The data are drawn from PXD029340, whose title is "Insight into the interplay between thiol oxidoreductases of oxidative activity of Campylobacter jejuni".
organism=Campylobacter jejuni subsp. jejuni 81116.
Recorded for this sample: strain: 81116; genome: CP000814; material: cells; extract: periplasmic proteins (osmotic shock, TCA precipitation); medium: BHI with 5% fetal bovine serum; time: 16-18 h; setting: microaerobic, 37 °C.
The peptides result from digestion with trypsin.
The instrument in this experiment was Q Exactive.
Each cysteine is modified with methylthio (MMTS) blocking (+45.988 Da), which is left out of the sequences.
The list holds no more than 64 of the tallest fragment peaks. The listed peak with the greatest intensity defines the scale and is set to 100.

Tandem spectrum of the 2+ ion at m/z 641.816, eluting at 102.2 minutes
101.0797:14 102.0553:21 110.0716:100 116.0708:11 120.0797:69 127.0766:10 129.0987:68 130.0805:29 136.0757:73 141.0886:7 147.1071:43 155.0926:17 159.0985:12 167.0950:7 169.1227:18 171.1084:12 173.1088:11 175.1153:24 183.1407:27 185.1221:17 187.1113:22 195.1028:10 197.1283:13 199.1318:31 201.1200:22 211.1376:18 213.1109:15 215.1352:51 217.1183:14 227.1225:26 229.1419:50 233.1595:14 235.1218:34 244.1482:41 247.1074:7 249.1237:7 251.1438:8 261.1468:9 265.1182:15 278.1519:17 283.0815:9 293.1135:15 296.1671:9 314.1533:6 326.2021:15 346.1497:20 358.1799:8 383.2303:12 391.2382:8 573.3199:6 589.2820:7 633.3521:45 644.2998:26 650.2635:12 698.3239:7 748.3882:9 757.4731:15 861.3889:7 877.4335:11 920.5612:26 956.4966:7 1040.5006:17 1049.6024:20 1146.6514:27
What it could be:
- IEYEELDIMK, probability 0.90
Modifications: none
Molecular formula: C57H91N11O20S
Theoretical neutral mass: 1281.6163 Da
Intensity explained: 15%
Bond coverage: 5 of 9
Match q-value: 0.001
Order not shown by the fragments: I1-E2, E5-D7, M9-K10
Labelled peaks: y2 = 278.1519 | y3 = 391.2382 | y6 = 748.3882 | y7 = 877.4335 | y8 = 1040.5006 | a2 = 215.1352 | immonium E = 102.0553 | immonium Y = 136.0757